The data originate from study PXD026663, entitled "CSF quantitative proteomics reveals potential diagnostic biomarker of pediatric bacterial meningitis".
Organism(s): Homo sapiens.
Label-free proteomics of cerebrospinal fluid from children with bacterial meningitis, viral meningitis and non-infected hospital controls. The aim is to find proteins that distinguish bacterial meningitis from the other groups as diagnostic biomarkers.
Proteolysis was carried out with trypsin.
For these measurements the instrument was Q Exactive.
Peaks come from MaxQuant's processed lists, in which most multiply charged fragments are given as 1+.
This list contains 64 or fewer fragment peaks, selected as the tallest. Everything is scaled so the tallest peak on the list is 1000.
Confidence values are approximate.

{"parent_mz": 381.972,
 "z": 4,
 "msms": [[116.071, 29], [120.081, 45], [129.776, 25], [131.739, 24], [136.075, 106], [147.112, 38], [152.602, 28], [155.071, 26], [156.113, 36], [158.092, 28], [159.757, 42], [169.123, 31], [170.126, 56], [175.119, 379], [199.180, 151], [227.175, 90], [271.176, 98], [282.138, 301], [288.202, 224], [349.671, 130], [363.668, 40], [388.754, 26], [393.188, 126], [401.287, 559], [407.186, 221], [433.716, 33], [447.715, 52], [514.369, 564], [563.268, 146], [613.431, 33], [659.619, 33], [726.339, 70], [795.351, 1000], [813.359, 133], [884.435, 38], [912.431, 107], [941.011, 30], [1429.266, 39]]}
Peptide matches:
#1 [+57.0215]-RHPDYSVVLLLR | 40%
#2 RH[+57.0215]PDYSVVLLLR | 25%
#3 RHPD[+57.0215]YSVVLLLR | 10%
#4 something unlisted | 25%
Measured neutral mass: 1523.859 Da
Ions assigned for the first candidate: 136.075: imm Y; 158.092: y1-NH3; 175.119: y1; 199.180: LL-CO internal; 227.175: LL internal; 271.176: y2-NH3; 282.138: b4++; 288.202: y2; 363.668: b5++; 401.287: y3; 407.186: b6++; 447.715: b7-H2O++; 514.369: y4; 563.268: b4; 613.431: y5; 726.339: b5; 795.351: b6-H2O; 813.359: b6; 884.435: a7; 912.431: b7